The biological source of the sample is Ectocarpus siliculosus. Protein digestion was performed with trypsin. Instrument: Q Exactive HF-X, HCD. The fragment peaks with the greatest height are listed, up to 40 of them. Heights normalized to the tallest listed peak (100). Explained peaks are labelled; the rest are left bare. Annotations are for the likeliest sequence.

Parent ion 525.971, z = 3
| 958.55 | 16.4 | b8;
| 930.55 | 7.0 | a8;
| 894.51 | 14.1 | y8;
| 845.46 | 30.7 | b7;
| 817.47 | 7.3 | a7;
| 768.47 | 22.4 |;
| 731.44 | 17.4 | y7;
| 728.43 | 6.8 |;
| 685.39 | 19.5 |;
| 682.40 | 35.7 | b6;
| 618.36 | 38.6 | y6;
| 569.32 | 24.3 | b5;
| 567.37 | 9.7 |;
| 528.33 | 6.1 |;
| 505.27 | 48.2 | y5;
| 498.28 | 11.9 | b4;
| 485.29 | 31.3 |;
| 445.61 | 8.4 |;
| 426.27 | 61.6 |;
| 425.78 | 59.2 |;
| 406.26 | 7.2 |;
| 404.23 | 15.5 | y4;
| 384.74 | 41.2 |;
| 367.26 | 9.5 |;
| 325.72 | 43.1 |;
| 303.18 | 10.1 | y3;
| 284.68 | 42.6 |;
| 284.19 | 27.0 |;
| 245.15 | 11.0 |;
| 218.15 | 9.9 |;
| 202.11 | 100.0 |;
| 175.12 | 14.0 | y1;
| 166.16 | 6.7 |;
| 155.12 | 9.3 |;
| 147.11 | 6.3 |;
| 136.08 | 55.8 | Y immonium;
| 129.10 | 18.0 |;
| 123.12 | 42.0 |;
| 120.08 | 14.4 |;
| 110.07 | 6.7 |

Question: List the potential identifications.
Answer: RVNQALYLITTGAR (firm, 99%)

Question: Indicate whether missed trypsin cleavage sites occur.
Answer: No cut occurred after R1, so the count is 1.

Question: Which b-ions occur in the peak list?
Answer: b4, b5, b6, b7 and b8.

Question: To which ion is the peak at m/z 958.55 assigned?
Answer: That's b8 at m/z 958.55, in other words the first 8 residues (RVNQALYL), charge 1+.

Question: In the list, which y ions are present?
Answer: y1, y3, y4, y5, y6, y7 and y8.